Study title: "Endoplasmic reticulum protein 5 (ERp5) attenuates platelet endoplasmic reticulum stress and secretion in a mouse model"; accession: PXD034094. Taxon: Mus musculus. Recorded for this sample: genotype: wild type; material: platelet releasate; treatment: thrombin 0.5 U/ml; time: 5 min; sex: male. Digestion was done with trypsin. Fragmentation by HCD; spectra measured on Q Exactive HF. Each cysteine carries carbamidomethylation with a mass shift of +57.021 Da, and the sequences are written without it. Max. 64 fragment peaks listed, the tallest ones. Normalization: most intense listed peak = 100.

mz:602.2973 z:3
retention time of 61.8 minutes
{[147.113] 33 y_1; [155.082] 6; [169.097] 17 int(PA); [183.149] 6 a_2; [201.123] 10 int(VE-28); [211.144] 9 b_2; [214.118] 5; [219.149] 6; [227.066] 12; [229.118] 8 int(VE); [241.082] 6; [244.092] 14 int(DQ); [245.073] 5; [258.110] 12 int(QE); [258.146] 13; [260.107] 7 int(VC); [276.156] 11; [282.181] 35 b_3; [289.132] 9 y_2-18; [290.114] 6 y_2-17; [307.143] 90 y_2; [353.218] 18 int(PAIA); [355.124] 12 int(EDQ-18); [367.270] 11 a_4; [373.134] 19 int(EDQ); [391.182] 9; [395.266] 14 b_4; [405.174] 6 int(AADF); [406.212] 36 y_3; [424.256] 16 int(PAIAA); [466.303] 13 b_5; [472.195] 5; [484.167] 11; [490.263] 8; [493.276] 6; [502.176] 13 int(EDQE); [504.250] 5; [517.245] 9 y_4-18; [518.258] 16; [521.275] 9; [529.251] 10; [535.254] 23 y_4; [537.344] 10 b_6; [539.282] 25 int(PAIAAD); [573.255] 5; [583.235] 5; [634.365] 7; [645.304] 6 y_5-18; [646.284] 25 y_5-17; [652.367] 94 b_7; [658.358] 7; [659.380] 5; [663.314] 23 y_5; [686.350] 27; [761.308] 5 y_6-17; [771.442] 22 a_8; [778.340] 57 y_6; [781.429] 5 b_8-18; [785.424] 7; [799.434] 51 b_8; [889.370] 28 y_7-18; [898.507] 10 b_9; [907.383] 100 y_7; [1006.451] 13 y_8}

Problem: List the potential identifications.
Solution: LPAIAADFVEDQEVCK, probability 0.99

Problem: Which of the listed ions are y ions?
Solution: y1, y2, y3, y4, y5, y6, y7 and y8.

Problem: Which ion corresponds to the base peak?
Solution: The peak at m/z 907.383 is the ion y_7, which here means the last 7 residues (EDQEVCK), charge 1+.

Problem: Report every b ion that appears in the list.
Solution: b2, b3, b4, b5, b6, b7, b8 and b9.

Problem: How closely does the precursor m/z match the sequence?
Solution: Theory gives m/z 602.2977; the error is then -0.7 ppm.